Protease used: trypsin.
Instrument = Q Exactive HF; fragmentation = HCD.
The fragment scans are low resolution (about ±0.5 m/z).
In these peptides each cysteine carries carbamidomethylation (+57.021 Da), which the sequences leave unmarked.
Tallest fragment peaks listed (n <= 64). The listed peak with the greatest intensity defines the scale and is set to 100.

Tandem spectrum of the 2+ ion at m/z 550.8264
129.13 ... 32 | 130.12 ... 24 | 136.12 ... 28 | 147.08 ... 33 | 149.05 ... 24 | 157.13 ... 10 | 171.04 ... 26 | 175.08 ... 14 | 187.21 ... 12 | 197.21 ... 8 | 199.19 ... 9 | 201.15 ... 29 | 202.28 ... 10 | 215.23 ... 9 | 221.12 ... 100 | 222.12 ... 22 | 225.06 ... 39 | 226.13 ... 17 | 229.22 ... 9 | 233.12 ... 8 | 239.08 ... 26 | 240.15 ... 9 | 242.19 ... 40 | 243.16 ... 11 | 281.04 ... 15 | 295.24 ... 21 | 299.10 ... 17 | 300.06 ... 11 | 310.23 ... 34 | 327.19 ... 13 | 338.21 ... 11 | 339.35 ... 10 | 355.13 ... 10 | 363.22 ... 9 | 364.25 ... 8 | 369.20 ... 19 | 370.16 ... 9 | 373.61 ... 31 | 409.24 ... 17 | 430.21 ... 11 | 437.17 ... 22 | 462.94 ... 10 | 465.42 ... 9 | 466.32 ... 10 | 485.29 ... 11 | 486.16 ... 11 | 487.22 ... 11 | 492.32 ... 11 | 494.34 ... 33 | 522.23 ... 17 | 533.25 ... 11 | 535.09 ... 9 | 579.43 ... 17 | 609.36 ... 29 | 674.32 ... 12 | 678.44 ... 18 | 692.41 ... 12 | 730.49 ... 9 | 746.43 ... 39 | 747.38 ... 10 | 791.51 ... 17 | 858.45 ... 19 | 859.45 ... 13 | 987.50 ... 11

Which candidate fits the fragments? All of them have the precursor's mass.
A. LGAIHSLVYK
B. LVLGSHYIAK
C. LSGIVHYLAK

Best fit: A

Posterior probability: 99%
Ion assignments:
- 129.13: y1-H2O
- 136.12: immonium Y
- 147.08: y1
- 171.04: b2
- 242.19: b3
- 310.23: y2
- 327.19: a4
- 355.13: b4
- 373.61: y6++
- 409.24: y3
- 492.32: b5
- 494.34: y9++
- 522.23: y4
- 579.43: b6
- 609.36: y5
- 674.32: b7-H2O
- 692.41: b7
- 746.43: y6
- 747.38: y6 M+1
- 791.51: b8
- 987.50: y9